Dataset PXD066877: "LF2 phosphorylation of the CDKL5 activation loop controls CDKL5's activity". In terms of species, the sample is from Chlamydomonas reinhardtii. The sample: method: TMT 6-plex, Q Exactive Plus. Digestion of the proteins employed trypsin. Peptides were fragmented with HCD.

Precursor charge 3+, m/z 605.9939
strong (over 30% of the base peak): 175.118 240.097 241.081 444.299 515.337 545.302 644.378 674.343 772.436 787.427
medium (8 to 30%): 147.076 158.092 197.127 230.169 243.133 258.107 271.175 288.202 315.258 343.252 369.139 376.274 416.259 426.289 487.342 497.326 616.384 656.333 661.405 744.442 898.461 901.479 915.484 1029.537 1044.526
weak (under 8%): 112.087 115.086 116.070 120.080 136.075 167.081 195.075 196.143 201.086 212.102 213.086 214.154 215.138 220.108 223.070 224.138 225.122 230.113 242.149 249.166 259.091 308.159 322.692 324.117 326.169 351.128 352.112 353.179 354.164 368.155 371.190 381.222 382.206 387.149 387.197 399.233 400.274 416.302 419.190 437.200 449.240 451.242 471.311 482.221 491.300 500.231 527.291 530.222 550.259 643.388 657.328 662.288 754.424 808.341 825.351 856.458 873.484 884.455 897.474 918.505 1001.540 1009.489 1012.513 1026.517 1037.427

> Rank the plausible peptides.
{"(tmt)-LTAEQEQLEEQLR": "99%"}

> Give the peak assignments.
644.378 b4, 515.337 b3, 674.343 y5, 787.427 y6, 175.118 y1, 444.299 b2, 772.436 b5, 545.302 y4, 241.081 internal-EE-H2O, 240.097 internal-EQ-H2O, 230.169 whole tag, 343.252 b1, 416.259 y3, 258.107 internal-EQ, 616.384 a4, 901.479 b6, 898.461 y7-NH3, 915.484 y7, 369.139 internal-EQE-H2O, 158.092 y1-NH3, 487.342 a3, 288.202 y2, 426.289 b2-H2O, 1044.526 y8, 656.333 y5-H2O, 271.175 y2-NH3, 744.442 a5, 315.258 a1, 497.326 b3-H2O, 243.133 internal-LE, 1029.537 b7, 897.474 y7-H2O, 527.291 y4-H2O, 449.240 y7-H2O++, 399.233 y3-NH3, 353.179 internal-EQL-H2O, 259.091 internal-EE, 112.087 immonium R-NH3, 873.484 a6, 214.154 internal-QL-CO, 387.149 internal-EQE, 215.138 internal-LE-CO, 416.302 a2, 201.086 internal-AE, 500.231 internal-EQLE, 242.149 internal-QL, 225.122 internal-LE-H2O, 371.190 internal-EQL, 230.113 internal-EQ-CO, 1026.517 y8-H2O, 754.424 b5-H2O, 884.455 b6-NH3, 1001.540 a7, 1012.513 b7-NH3